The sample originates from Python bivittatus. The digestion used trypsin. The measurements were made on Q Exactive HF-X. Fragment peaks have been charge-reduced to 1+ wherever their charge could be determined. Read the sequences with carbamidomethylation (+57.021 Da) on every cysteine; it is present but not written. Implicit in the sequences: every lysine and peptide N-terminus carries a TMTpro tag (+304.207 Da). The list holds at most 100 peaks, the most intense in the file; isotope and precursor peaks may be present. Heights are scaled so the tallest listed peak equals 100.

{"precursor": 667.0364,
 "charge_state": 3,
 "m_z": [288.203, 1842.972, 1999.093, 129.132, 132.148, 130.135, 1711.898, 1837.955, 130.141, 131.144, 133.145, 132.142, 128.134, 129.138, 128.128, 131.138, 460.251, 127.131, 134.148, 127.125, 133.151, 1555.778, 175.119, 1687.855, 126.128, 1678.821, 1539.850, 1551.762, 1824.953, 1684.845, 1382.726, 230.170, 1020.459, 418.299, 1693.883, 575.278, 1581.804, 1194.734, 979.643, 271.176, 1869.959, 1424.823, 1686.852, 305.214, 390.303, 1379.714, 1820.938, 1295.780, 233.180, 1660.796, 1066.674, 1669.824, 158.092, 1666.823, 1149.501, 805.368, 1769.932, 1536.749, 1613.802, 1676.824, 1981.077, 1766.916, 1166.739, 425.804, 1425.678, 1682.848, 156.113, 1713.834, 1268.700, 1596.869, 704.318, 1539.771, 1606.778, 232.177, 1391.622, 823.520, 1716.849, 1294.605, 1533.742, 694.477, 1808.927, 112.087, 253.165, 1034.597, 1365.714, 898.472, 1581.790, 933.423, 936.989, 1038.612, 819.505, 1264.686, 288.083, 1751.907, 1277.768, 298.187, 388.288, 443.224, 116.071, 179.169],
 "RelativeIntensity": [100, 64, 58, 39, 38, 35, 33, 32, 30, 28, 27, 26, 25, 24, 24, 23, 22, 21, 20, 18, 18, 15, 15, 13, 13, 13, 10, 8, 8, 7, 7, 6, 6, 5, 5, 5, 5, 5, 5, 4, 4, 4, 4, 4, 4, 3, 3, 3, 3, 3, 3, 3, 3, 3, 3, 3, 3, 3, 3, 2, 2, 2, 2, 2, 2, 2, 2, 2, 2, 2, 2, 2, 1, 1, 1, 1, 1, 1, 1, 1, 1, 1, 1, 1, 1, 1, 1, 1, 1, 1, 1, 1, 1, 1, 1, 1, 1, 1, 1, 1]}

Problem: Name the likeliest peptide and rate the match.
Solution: IKESQTEN(deam)GDLR
How sure: 0.99
Also possible: -

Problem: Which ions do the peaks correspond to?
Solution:
- R-NH3 immonium, 112.09
- reporter, 126.13
- reporter, 127.13
- reporter, 127.13
- reporter, 128.13
- reporter, 128.13
- reporter, 129.13
- reporter, 129.14
- reporter, 130.14
- reporter, 130.14
- reporter, 131.14
- reporter, 131.14
- reporter, 132.14
- reporter, 132.15
- reporter, 133.15
- reporter, 133.15
- reporter, 134.15
- y1-NH3, 158.09
- y1, 175.12
- y2-NH3, 271.18
- int. N(deam)GD, 288.08
- y2, 288.20
- intact tag, 305.21
- a1, 390.30
- b1, 418.30
- b2++, 425.80
- y4-NH3, 443.22
- y4, 460.25
- y5, 575.28
- y6, 704.32
- y7, 805.37
- y8, 933.42
- b3, 979.64
- y9, 1020.46
- b4, 1066.67
- y10, 1149.50
- a5, 1166.74
- b5, 1194.73
- b6-H2O, 1277.77
- b6, 1295.78
- b7, 1424.82
- b8, 1539.85
- y11, 1581.80
- b9, 1596.87
- b10-H2O, 1693.88
- b10, 1711.90
- precursor, 1999.09

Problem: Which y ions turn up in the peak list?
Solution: y1, y2, y4, y5, y6, y7, y8, y9, y10 and y11.

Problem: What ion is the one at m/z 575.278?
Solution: The ion at m/z 575.278 is y5, corresponding to the last 5 residues (NGDLR), charge 1+.

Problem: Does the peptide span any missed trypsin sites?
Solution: Missed cleavages: 1; C-terminal to K2.